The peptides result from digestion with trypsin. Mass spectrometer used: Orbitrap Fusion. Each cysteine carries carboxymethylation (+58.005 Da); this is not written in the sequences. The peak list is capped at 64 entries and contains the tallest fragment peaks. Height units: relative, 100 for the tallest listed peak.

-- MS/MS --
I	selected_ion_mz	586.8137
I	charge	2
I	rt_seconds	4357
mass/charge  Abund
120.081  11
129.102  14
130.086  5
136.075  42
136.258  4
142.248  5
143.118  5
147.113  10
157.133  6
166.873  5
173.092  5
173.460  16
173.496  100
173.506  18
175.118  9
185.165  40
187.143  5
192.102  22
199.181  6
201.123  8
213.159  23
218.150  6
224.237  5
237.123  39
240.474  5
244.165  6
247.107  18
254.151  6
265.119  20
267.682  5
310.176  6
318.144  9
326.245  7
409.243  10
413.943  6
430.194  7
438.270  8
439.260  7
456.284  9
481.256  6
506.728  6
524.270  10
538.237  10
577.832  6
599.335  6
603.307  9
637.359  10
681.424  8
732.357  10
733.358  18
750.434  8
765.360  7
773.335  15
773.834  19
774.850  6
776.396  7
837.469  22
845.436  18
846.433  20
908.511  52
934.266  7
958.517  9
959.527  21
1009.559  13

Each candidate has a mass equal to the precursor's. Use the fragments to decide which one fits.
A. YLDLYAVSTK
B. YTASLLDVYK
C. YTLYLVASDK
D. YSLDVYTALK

(B)
Matched fragment ions of the b and y series: 2 for A, 10 for B, 4 for C and 2 for D.

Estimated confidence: confident, 99%
Fragment annotation: 147.113 [y1]; 310.176 [y2]; 409.243 [y3]; 524.270 [y4]; 637.359 [y5]; 750.434 [y6]; 837.469 [y7]; 908.511 [y8]; 1009.559 [y9]; 265.119 [b2]; 129.102 [y1-H2O]; 130.086 [y1-NH3]; 247.107 [b2-H2O]; 318.144 [b3-H2O]; 845.436 [b8-H2O]; 237.123 [a2]; 136.075 [immonium Y]
Likely co-fragmented peptide: LVILEGELER/2 at m/z 585.84, with 175.118 [y1]; 213.159 [b2]; 326.245 [b3]; 603.307 [y5]; 732.357 [y6]; 958.517 [y8]